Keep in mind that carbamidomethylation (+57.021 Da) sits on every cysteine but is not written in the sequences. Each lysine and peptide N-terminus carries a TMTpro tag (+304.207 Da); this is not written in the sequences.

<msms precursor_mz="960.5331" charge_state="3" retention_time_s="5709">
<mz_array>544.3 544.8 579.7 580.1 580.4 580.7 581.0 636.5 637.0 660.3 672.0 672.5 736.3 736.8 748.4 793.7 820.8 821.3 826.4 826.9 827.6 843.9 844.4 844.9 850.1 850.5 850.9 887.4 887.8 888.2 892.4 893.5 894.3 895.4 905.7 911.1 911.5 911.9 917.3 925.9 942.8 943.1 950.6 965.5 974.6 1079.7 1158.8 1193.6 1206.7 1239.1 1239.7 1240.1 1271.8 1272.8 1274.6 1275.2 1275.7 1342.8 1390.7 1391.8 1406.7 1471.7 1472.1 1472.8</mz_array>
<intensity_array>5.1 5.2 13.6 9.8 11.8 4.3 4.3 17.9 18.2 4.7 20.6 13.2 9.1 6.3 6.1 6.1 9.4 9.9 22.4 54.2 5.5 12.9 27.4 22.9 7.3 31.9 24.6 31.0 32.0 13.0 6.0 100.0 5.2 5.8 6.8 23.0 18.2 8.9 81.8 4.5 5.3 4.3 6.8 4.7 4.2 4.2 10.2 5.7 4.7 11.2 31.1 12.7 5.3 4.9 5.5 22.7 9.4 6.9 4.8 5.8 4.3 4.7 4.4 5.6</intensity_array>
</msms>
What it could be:
- QILVSELALAENTNEDKAEAL (90%)
Modifications: only the fixed ones; Formula: C113[13C]14H213N27[15N]4O43; Share of listed intensity explained: 23%; Cleavages seen: 11 of 20; Neutral mass: 2878.577 Da; Termini: one end was not made by the enzyme
Assignments:
ion	m/z
y6	950.6
y7	1079.7
y8	1193.6
b6	974.6
b8	1158.8
b8^2+	580.1
b9	1271.8
b9^2+	636.5
b10	1342.8
b10^2+	672.0
b11	1471.7
b11^2+	736.3
b12^2+	793.7
b13^2+	844.4
b15^2+	965.5
b17^2+	1239.7
b18^2+	1275.2
y10-18	1390.7
b9 iso1	1272.8

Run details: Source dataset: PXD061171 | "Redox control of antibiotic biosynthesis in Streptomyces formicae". organism=Streptomyces formicae. Sample details: material: whole-cell biomass; medium: SFM agar; time: 5 days growth. Cleavage enzyme: trypsin. MS/MS on Orbitrap Eclipse, fragmentation by CID. Fragment m/z values are accurate only to about 0.5.